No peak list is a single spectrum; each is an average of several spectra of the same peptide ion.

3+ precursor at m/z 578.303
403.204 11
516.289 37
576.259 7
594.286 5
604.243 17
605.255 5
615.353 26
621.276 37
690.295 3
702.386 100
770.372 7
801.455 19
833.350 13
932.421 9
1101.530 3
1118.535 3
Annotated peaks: 403.204 y3, 516.289 y4, 615.353 y5, 702.386 y6, 801.455 y7, 621.276 b5, 833.350 b7, 932.421 b8, 1118.535 b10, 604.243 b5-NH3, 605.255 b5-NH3 iso1
Proposed sequence: IETNYPDVVSVLMPR
Posterior probability: 0.99
Other candidates: none found
Chemical formula: C77H125N19O24S
Intensity explained: 92%
Bond coverage: 7 of 14
Residues whose order the peaks leave open: I1-Y5, P6-D7, M13-R15

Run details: In terms of species, the sample is from Zea mays. Precursors were fragmented using CID.